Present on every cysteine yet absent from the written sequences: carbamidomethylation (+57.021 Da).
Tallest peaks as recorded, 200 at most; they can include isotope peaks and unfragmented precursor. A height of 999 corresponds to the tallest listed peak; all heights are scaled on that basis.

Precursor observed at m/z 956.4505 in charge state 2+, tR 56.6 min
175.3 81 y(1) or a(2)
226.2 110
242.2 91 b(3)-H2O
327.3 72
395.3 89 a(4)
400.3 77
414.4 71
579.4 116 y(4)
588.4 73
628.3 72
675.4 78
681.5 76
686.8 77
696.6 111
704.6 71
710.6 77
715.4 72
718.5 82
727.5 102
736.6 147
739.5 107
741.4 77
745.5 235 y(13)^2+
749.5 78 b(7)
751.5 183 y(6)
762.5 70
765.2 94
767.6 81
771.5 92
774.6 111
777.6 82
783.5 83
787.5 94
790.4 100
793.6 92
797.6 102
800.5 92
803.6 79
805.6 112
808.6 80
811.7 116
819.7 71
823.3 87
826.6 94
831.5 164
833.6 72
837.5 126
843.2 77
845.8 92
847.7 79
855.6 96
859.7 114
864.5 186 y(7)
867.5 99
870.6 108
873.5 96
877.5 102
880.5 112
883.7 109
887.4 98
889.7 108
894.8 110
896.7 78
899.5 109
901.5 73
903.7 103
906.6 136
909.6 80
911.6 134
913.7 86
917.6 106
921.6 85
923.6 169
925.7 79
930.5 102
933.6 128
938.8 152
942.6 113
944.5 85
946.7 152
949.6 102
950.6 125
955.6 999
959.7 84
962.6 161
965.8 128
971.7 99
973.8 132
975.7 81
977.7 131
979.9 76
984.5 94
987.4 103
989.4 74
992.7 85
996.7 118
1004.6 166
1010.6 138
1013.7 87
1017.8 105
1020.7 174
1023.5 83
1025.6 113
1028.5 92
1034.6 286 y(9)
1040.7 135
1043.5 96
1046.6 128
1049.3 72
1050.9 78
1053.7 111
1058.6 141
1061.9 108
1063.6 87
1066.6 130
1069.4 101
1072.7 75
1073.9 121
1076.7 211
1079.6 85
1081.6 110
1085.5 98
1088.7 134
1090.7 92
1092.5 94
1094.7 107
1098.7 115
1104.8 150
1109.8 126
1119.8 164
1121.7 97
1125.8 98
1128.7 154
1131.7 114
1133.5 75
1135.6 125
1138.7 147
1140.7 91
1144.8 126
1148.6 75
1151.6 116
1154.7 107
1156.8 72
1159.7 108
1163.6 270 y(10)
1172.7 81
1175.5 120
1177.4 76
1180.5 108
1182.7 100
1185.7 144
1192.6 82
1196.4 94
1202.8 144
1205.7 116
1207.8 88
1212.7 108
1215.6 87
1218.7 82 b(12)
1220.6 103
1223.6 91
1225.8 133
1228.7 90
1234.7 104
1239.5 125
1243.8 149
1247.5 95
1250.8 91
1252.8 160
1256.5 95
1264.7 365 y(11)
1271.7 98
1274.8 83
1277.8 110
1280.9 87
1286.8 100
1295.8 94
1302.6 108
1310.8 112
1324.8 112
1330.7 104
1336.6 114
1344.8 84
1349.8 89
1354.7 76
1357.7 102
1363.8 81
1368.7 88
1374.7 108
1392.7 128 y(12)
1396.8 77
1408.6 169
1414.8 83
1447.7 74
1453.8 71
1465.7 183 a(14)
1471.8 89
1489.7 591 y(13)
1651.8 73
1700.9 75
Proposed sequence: TTGYPQTEGLLGDCMLR, 0.99
Precursor mass error: -0.1 ppm
Share of listed intensity explained: 13%
Bond coverage: 9 of 16
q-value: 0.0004
From protein: Endophilin-A3 isoform X1 (SH3GL3, A0ABM5EX03)
Protein's organism: Pogona vitticeps
Precursor neutral mass: 1910.886 Da
Residues the ladder does not order: T1-Y4, G9-L10, C14-R17

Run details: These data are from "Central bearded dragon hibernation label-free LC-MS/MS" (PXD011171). The material is from Pogona vitticeps. Protein cleavage by trypsin. Spectrometer: Orbitrap Fusion Lumos. MS2 resolution: low (0.5 m/z tolerance).